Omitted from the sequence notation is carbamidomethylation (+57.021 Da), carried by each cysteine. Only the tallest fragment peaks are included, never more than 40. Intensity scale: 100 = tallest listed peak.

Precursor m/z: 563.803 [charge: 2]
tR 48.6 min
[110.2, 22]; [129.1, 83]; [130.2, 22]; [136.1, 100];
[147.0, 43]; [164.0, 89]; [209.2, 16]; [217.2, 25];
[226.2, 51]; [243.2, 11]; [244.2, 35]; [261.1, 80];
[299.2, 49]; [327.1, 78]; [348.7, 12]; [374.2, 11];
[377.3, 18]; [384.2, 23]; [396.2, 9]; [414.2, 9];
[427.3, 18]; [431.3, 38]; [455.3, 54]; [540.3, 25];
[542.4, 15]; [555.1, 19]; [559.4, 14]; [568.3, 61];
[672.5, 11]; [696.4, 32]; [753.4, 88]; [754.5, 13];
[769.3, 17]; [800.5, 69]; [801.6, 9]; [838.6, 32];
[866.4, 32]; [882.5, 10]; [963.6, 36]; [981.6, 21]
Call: [+26.0157]-HYGALQGLNK 85%
Calculated mass: 1125.5931 Da
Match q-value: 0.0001
Stretches of unproven order: none
Fragment ions:
[110.2, 22] [immonium H]; [129.1, 83] [y1-18]; [130.2, 22] [unassigned]; [136.1, 100] [unassigned];
[147.0, 43] [y1]; [164.0, 89] [b1]; [209.2, 16] [unassigned]; [217.2, 25] [unassigned];
[226.2, 51] [unassigned]; [243.2, 11] [y2-18]; [244.2, 35] [unassigned]; [261.1, 80] [y2];
[299.2, 49] [a2]; [327.1, 78] [b2]; [348.7, 12] [b6^2]; [374.2, 11] [y3];
[377.3, 18] [b7^2]; [384.2, 23] [b3]; [396.2, 9] [unassigned]; [414.2, 9] [y4-17];
[427.3, 18] [a4]; [431.3, 38] [y4]; [455.3, 54] [b4]; [540.3, 25] [a5];
[542.4, 15] [y5-17]; [555.1, 19] [precursor-18^2]; [559.4, 14] [y5]; [568.3, 61] [b5];
[672.5, 11] [y6]; [696.4, 32] [b6]; [753.4, 88] [b7]; [754.5, 13] [b7 M+1];
[769.3, 17] [unassigned]; [800.5, 69] [y8]; [801.6, 9] [y8 M+1]; [838.6, 32] [unassigned];
[866.4, 32] [b8]; [882.5, 10] [unassigned]; [963.6, 36] [y9]; [981.6, 21] [unassigned]

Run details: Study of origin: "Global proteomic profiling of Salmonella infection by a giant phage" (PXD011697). Experimental condition: organism: Salmonella enterica serovar Typhimurium; material: cells; medium: M9CA medium with glucose. Peptides were produced with trypsin as the protease. MS instrument: Orbitrap Fusion Lumos. Fragment tolerance: 0.5 m/z.